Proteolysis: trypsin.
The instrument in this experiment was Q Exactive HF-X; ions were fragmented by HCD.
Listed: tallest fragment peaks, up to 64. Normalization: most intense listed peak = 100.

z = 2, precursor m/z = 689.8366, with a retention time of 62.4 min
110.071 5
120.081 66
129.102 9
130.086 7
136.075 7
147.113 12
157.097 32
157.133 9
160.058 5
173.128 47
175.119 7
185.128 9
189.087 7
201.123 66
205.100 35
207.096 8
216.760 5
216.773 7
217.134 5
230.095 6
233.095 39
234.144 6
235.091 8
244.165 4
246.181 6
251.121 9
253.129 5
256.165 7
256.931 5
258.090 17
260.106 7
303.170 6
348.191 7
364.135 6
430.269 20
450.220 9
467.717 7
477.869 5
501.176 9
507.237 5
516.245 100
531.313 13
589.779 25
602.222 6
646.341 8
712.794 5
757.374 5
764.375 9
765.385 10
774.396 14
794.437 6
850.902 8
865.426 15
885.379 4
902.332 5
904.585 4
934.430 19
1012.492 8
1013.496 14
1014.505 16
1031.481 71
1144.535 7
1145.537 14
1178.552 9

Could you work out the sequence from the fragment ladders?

The precursor at m/z 689.8366, charge 2+, has a neutral mass of 1377.659 Da.

y fragments, read from the C-terminus, starting with one water and one proton (19.018):
y1 147.113: +128.095 = K
y2 246.181: +99.068 = V
y4 430.269: +184.088 = a gap (could be P + S, in either order)
y5 531.313: +101.044 = T
y6 646.341: +115.028 = D
y7 774.396: +128.055 = Q
y8 934.430: +160.034 = C(+57.02)
y9 1031.481: +97.051 = P
y10 1178.552: +147.071 = F
Beyond the last y ion, up to the whole peptide (MH+): 200.11 = a gap (could be L/I + S, or T + V, in either order)

With a proton (1.007) as the starting point, the b ladder from the N-terminus reads:
b2 201.123: +200.116 = a gap (could be L/I + S, or T + V, in either order)
b3 348.191: +147.068 = F

What the steps support is {200.116}FPC(+57.02)QDT{184.088}VK; they leave the rest open.

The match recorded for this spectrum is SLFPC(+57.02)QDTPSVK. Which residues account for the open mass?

Gap 200.116 -> SL (200.116)
Gap 184.088 -> PS (184.085)
Calculated mass 1377.660 Da; observed 1377.659 Da.

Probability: 99%
Peak annotations: imm. F = 120.081, y1-H2O = 129.102, y1-NH3 = 130.086, y1 = 147.113, a2 = 173.128, b2 = 201.123, int PC(+57.02)-CO = 230.095, y2 = 246.181, int PC(+57.02) = 258.090, b3 = 348.191, y4 = 430.269, y8^2+ = 467.717, int PC(+57.02)QD = 501.176, y9-H2O^2+ = 507.237, y9^2+ = 516.245, y5 = 531.313, y10^2+ = 589.779, int PC(+57.02)QDT = 602.222, y6 = 646.341, y7-NH3 = 757.374, y7 = 774.396, y8 = 934.430, y9 = 1031.481, y10 = 1178.552
Probable second peptide in the scan: TMMFTGGSLSESK (2+), giving b2 = 233.095, y2 = 234.144, b3 = 364.135, y4 = 450.220, y8 = 764.375, y9 = 865.426, y10 = 1012.492